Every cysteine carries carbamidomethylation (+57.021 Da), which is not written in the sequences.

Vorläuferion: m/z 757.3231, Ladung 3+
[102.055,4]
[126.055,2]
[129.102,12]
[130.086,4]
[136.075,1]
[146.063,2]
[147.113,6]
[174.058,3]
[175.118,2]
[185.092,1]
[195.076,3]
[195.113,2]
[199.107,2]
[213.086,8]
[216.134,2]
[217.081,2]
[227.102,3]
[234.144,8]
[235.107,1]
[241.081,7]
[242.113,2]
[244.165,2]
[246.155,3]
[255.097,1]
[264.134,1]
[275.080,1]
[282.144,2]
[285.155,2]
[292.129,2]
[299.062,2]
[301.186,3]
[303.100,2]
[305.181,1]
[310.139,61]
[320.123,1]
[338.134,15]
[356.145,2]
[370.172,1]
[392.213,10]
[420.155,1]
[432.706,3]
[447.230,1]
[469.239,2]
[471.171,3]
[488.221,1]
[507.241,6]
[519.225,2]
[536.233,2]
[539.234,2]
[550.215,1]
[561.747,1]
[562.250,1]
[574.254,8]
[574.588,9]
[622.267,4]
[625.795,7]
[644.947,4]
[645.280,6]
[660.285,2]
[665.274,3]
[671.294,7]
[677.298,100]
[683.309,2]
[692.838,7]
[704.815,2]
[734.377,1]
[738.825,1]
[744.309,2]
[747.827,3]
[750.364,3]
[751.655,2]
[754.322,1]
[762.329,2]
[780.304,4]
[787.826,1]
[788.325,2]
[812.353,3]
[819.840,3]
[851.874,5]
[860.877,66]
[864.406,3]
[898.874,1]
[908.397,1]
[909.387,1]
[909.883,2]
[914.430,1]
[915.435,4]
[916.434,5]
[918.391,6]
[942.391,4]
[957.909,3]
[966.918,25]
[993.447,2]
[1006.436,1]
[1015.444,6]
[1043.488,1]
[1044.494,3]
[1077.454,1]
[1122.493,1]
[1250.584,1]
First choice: (-17.03)-QEPPDPEEDKEENKDDSASK
Est. probability: 99%
Precursor error: -1.4 ppm
Bonds covered: 18 of 19
Order not shown by the fragments: Q1-E2
Annotated peaks:
mz,ion
677.298,y18+++
860.877,y15++
310.139,a3
966.918,y17++
338.134,b3
129.102,y1-H2O
392.213,y4
213.086,a2
234.144,y2
625.795,y11++
241.081,b2
147.113,y1
645.280,y17+++ isotope
918.391,y16++
1015.444,y18++
507.241,y5
851.874,y15-H2O++
622.267,y6
644.947,y17+++
102.055,imm E
130.086,y1-NH3
227.102,internal-EP
471.171,internal-DPEE
747.827,y13++
957.909,y17-H2O++
665.274,internal-PPDPEE
864.406,y8
812.353,y14++
750.364,y7
432.706,y8++
356.145,internal-PEE
683.309,y12++
993.447,y9
216.134,y2-H2O
536.233,internal-PPDPE
195.113,internal-PP
199.107,internal-EP-CO
909.883,y16-NH3++
1122.493,y10
738.825,y13-H2O++
550.215,b5
1250.584,y11
562.250,y10++ isotope
909.387,y16-H2O++
561.747,y10++
1006.436,y18-H2O++
320.123,b3-H2O
488.221,y9-H2O++
305.181,y3

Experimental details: The sample material stems from Homo sapiens. The study tests whether neural progenitor cells derived from patient induced pluripotent stem cells model a homoplasmic MT-ATP6 mitochondrial DNA mutation, and uses them for phenotype-based drug screening. The proteomics runs profile seven cell samples, each measured as a single unfractionated run and as strong cation exchange fractions. Experimental condition: method: strong cation exchange fractionation; extract: strong cation exchange peptide fraction; fraction: SCX fraction 2. Proteins were subjected to digestion with trypsin. Which fragmentation method? HCD.